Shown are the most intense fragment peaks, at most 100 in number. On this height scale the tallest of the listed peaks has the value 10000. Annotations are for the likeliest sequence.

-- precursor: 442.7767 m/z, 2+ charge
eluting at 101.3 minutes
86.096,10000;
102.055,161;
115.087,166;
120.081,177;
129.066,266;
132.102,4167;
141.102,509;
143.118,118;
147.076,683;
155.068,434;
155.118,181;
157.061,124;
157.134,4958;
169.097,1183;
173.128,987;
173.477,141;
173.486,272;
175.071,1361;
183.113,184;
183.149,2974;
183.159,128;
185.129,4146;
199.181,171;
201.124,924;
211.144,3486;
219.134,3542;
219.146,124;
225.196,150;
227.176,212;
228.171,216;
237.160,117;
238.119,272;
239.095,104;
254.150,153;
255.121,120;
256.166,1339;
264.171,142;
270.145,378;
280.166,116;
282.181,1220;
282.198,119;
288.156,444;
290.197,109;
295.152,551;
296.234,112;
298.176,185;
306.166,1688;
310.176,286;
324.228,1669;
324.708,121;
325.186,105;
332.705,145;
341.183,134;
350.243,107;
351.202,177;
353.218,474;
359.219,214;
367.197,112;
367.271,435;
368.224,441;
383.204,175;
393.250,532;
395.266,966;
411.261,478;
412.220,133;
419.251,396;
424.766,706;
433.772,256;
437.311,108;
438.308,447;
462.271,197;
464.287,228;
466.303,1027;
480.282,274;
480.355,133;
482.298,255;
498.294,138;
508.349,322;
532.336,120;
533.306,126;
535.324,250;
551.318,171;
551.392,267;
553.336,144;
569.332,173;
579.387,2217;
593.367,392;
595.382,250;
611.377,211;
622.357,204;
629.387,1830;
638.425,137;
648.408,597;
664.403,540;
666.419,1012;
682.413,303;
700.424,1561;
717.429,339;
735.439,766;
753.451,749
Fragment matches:
mz,ion
132.102,y_1+
219.134,y_2+
306.166,y_3+
419.251,y_4+
532.336,y_5+
629.387,y_6+
700.424,y_7+
185.129,b_2+
256.166,b_3+
353.218,b_4+
466.303,b_5+
579.387,b_6+
666.419,b_7+
753.451,b_8+
201.124,y_2-H2O+
288.156,y_3-H2O+
611.377,y_6-H2O+
682.413,y_7-H2O+
648.408,b_7-H2O+
735.439,b_8-H2O+
157.134,a_2+
228.171,a_3+
438.308,a_5+
551.392,a_6+
638.425,a_7+
433.772,p-H2O++
141.102,AP-CO internal
147.076,SS-CO internal
157.061,SS-H2O internal
169.097,AP internal
175.071,SS internal
183.149,PL-CO internal
199.181,LL-CO internal
211.144,PL internal
227.176,LL internal
282.181,LAP internal
324.228,PLL internal
395.266,LAPL internal
411.261,PLLS internal
498.294,PLLSS internal
86.096,imm. L/I
Ranked matches:
1. ALAPLLSSL: near certain, 99%
Modified residues: none; Calculated monoisotopic mass: 883.5379 Da; Mass error: +1.1 ppm; Explained intensity: 81%; Bonds covered: 7 of 8; From protein: Serine/threonine-protein phosphatase 6 regulatory ankyrin repeat subunit C (ANKRD52, Q8NB46); Residues: 125-133; Measured neutral mass: 883.539 Da; Residues the ladder does not order: A1-L2

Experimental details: The sample was obtained from Homo sapiens. HLA-I complexes from SK-N-MC/HLA-A*02:01 cells were immunoprecipitated (bb7.2 then w6/32) and acid-eluted. Peptides were fractionated on monolithic C18 RP-HPLC into pools, then analysed label-free on an Orbitrap Fusion. Sample conditions: run type: fraction series; strain: SK-N-MC expressing HLA-A*02:01; material: cells; health: Ewing sarcoma; treatment: interferon gamma; dose: 100 IU/mL; time: 24 h; extract: HLA class I peptides (bb7.2 immunoprecipitation); fraction: 5. Prep note: protease digestion skipped. The fragmentation method was HCD, and the measurements were made on Orbitrap Fusion.